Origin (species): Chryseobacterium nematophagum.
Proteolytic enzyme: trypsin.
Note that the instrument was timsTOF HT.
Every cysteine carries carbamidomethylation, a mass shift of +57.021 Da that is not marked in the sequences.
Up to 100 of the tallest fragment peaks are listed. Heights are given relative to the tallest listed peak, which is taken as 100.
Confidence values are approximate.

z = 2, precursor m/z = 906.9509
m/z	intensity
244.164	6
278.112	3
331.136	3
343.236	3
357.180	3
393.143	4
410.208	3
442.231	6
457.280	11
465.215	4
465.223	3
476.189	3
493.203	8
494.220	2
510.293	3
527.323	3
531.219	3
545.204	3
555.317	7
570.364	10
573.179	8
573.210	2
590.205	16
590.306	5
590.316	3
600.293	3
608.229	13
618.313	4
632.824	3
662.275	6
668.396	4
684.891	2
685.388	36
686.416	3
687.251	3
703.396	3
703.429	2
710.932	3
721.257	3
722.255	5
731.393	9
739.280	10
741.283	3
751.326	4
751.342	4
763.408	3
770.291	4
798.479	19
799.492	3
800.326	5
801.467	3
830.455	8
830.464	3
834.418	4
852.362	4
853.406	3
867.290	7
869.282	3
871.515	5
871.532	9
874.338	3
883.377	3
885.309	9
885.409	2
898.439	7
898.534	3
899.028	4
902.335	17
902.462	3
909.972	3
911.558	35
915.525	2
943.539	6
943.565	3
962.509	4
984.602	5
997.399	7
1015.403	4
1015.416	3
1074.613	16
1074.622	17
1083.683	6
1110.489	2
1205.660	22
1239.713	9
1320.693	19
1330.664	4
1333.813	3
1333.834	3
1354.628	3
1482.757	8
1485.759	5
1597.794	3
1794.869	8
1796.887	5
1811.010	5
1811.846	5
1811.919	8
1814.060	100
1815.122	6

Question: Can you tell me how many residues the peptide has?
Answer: The peptide has 15 residues.

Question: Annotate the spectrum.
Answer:
  685.388 y6
  911.558 y8
  1205.660 y10
  1320.693 y11
  798.479 y7
  1074.622 y9
  902.335 b7
  608.229 b5
  457.280 y4
  570.364 y5
  739.280 b6
  885.309 b7-NH3
  493.203 b4
  997.399 b8-H2O
  898.439 p-NH3++
  244.164 y2
  442.231 int. DINV
  722.255 b6-NH3
  393.143 int. NYD
  721.257 b6-H2O
  1015.416 b8
  1597.794 y13
  343.236 y3
  874.338 a7
  1110.489 b9-H2O

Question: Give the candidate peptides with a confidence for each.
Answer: NTNYDMYLLDINVPK
P(correct): 99%

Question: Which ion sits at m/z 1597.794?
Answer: The peak at m/z 1597.794 comes from y13, that is, the last 13 residues (NYDMYLLDINVPK), charge 1+.

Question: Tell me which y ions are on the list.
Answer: y2, y3, y4, y5, y6, y7, y8, y9, y10, y11 and y13.